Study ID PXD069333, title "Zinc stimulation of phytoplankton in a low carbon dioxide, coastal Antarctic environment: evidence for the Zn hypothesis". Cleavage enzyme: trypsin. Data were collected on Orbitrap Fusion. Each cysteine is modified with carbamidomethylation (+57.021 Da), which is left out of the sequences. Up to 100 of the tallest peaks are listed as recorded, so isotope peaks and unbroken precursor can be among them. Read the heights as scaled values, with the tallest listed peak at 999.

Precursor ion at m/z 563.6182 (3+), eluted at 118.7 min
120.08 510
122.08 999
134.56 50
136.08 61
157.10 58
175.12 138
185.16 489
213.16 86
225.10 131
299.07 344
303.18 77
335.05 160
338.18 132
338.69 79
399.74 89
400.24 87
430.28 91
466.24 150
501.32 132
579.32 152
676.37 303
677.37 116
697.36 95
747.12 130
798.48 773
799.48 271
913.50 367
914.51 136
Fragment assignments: 120.08: immonium F; 136.08: immonium Y; 175.12: y1; 225.10: b2; 303.18: y3; 338.18: b3; 338.69: y6²⁺; 466.24: y4; 579.32: y5; 676.37: y6; 677.37: y6+i
Call: SHLIDEGFNPIYGAR
Probability correct: 0.99
PTMs: none
Chemical formula: C76H113N21O23
Mass error: +0.6 ppm
Cleavages seen: 7 of 14
Order not shown by the fragments: S1-H2, I4-N9, G13-A14